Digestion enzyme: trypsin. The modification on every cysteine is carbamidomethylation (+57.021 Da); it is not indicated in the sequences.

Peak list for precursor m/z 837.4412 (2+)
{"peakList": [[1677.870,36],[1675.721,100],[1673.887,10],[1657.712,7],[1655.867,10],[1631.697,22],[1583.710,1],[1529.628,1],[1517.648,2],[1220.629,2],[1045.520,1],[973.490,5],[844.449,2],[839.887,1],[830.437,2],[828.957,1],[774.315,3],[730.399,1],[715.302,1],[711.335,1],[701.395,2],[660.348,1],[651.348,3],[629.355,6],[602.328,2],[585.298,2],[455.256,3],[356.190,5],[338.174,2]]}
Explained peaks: 629.36 [y6], 730.40 [y7 +T], 844.45 [y8 +N], 973.49 [y9 +E], 356.19 [b3 +QNI], 455.26 [b4 +V], 602.33 [b5 +F], 701.40 [b6 +V], 830.44 [b7 +E], 1045.52 [b9 +NT], 651.35 [y12-NH3++], 338.17 [b3-H2O], 585.30 [b5-NH3]
Best match: QNIVFVENTPGSLQK
Chance of being right: 0.90
Calculated mass: 1672.8784 Da | Matched intensity: 15% | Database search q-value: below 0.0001 | Order not fixed by the main ion series: Q1-I3, P10-K15